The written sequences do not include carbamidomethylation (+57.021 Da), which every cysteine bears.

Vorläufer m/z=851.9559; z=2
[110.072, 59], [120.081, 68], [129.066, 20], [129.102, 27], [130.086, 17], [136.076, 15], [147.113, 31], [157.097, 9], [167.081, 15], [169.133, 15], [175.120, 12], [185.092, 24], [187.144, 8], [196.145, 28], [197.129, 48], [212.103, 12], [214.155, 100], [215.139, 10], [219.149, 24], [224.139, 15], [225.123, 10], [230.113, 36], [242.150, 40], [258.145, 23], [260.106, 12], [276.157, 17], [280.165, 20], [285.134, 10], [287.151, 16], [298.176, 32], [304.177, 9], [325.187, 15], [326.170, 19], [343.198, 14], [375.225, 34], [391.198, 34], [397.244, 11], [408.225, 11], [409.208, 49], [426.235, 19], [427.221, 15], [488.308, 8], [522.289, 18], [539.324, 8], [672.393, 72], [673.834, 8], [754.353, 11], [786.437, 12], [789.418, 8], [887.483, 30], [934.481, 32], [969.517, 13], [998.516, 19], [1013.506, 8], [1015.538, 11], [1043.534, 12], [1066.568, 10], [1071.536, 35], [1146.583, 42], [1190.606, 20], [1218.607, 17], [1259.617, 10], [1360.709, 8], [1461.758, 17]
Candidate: QITTLMQTNPSIVEK
Confidence: very high
Alternatives: none found
Modifications: none
Calculated mass: 1701.8971 Da
Mass error: +0.1 ppm
What each peak is: 214.155 a2; 672.393 y6; 197.129 internal IT-H2O; 1146.583 y10; 242.150 b2; 230.113 internal QT; 375.225 y3; 298.176 internal PSI; 147.113 y1; 887.483 y8; 129.102 y1-H2O; 185.092 internal PS; 258.145 y2-H2O; 280.165 internal PSI-H2O; 426.235 b4-H2O; 998.516 y9-NH3; 326.170 b3-NH3; 276.157 y2; 1461.758 y13; 130.086 y1-NH3; 325.187 b3-H2O; 224.139 b2-H2O; 167.081 internal PS-H2O; 427.221 b4-NH3; 343.198 b3; 786.437 y7; 212.103 internal NP; 260.106 internal MQ; 397.244 internal PSIV; 1015.538 y9; 215.139 internal IT; 225.123 b2-NH3; 157.097 internal PS-CO; 1360.709 y12; 1013.506 b9-H2O; 539.324 b5-H2O; 187.144 internal IT-CO; 488.308 y4

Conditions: Species listed for the study: Spodoptera frugiperda and Trichoplusia ni. Sample conditions: strain: Sf21; material: cells; extract: tryptic peptides, high pH reversed-phase prefractionated; method: MaxQuant Andromeda peak list, HCD FTMS. The digest was prepared with trypsin. Multiply charged fragments may be listed at their singly charged m/z, since the data were charge-deconvoluted.